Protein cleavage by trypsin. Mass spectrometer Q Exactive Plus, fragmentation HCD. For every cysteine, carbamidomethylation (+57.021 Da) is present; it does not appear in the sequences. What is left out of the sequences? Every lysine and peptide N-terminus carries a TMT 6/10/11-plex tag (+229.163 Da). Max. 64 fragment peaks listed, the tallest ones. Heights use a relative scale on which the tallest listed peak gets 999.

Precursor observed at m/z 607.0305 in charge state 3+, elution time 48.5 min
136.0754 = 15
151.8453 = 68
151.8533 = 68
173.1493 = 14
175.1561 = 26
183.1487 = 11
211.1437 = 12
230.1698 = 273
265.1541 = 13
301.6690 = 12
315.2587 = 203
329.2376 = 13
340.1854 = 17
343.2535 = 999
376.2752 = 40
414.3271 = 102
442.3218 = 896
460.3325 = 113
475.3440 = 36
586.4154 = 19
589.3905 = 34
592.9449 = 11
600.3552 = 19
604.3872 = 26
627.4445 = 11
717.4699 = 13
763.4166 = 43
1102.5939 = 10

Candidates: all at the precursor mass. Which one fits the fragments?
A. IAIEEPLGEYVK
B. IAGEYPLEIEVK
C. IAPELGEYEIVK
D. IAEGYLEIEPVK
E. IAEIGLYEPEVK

Option B.

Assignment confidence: probable, 90%
Peak annotations: b(1) = 343.2535; cleaved tag = 230.1698; a(1) = 315.2587; b(5) = 763.4166; y(1) = 376.2752; y(2) = 475.3440; y(3) = 604.3872; b(4) = 600.3552; internal-PLE = 340.1854; imm(Y) = 136.0754; y(4) = 717.4699; internal-PL = 211.1437; internal-PL-CO = 183.1487; b(8) = 1102.5939